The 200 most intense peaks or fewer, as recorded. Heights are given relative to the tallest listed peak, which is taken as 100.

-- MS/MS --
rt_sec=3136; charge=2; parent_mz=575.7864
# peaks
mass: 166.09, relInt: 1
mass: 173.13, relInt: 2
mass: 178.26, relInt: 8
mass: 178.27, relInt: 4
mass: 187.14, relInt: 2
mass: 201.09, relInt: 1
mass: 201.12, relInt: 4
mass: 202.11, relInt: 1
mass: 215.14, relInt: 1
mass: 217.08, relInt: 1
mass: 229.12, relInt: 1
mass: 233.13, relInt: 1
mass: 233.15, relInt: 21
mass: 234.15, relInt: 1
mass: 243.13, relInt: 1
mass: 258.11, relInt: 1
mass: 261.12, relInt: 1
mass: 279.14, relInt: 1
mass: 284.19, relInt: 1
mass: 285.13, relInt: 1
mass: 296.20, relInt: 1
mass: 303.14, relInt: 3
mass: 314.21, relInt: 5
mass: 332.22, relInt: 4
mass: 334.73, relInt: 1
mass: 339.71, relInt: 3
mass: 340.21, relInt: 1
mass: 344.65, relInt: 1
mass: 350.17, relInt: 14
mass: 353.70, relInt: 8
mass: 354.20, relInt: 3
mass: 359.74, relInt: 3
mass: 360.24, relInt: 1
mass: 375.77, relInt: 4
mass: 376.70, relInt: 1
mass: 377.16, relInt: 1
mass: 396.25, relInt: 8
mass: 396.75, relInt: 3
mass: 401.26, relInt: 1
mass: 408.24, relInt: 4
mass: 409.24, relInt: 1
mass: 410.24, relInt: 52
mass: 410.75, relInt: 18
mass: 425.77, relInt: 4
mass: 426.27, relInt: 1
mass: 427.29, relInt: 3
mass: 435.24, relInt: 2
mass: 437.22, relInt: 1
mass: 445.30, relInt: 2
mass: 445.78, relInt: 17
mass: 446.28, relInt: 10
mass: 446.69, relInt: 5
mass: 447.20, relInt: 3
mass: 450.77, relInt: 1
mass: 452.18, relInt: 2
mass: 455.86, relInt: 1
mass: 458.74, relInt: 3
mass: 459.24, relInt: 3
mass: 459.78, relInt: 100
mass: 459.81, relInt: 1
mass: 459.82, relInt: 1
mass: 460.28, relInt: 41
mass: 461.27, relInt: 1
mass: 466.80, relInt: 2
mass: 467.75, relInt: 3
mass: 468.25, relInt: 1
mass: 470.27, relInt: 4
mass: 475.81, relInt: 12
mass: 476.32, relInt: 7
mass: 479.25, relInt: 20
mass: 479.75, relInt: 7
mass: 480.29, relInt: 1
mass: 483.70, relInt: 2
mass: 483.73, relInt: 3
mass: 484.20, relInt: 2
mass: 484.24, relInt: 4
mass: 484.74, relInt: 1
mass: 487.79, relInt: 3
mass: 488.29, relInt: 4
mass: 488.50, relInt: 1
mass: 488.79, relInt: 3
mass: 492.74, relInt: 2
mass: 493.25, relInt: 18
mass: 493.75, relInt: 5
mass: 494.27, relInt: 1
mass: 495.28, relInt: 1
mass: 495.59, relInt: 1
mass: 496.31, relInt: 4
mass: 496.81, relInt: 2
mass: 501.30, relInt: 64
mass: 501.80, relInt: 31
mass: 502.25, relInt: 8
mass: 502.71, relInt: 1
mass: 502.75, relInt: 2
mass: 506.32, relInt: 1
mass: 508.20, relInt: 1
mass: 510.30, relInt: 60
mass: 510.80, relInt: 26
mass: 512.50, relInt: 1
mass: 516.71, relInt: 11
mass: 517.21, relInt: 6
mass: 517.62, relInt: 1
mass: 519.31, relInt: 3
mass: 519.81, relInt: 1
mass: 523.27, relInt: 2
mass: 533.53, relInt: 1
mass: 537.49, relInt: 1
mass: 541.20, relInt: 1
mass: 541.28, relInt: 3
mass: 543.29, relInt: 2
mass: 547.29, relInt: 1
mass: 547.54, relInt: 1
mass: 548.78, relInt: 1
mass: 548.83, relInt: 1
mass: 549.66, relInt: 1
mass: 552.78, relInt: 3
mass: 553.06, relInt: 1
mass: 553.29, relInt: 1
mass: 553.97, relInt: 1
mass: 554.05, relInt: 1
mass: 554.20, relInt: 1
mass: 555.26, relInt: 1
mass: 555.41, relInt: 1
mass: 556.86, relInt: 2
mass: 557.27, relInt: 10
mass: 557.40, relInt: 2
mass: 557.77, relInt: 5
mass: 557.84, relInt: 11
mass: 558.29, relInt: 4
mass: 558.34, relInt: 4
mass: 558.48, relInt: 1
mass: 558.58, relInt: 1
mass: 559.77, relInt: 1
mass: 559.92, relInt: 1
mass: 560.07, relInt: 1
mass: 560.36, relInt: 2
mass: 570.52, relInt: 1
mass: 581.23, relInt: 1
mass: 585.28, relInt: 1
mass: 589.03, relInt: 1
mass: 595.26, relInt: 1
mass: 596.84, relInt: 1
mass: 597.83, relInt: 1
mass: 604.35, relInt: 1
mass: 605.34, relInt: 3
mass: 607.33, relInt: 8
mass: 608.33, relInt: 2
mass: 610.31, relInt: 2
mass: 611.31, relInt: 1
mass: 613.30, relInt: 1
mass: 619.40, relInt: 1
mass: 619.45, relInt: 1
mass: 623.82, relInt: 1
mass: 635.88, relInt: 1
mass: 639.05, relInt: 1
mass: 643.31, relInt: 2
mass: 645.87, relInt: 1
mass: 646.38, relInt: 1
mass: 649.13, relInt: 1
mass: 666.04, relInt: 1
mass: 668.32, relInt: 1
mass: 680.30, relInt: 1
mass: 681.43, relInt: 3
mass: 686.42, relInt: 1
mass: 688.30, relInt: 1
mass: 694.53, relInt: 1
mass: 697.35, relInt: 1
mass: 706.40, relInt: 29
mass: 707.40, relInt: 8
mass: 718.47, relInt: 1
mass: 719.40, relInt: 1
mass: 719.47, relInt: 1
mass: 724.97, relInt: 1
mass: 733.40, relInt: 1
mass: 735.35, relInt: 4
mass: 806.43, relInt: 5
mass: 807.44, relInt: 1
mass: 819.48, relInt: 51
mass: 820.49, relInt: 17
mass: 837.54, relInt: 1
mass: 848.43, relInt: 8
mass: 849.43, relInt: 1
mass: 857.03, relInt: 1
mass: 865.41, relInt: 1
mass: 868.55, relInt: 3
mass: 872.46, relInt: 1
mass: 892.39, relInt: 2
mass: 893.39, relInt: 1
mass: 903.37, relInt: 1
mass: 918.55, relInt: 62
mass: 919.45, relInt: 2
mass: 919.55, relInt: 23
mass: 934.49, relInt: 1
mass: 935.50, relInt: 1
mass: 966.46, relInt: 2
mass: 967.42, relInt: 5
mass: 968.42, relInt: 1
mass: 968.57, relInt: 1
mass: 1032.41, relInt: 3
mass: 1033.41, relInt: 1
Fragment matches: y1 at 166.09; y2 at 303.14; y5 at 719.40; y6 at 806.43; y7 at 934.49; y7^2 at 467.75; b2 at 217.08; b6 at 735.35; b7 at 848.43; b8^2 at 493.25; y2-H2O at 285.13; y7-H2O^2 at 458.74; y7-NH3^2 at 459.24; y8-H2O^2 at 523.27; b8-H2O^2 at 484.24; y7^2 iso1 at 468.25; b8-H2O^2 iso1 at 484.74; b8^2 iso1 at 493.75; y6 iso1 at 807.44; b7 iso1 at 849.43
Possible identities:
1) SEQSFRIHF [0.90]
Molecular formula: C52H75N15O15 | Calculated monoisotopic mass: 1149.5567 Da | Explained intensity: 6% | Backbone bonds with an ion: 6 of 8 | Measured neutral mass: 1149.558 Da | Order not fixed by the main ion series: S1-E2, F5-R6
Probable second peptide in the scan: AEIRHVLVTL [z=2] - b2 at 201.09; y2 at 233.15; y3 at 332.22; y4 at 445.30; b4 at 470.27; b5 at 607.33; y6 at 681.43; b6 at 706.40; b7 at 819.48; y7 at 837.54; b8 at 918.55

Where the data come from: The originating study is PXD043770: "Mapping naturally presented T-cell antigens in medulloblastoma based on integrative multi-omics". The biological material was derived from Homo sapiens. The workflow contained no protease digestion step. The mass spectrometer used was Orbitrap Fusion Lumos, with CID as the fragmentation method.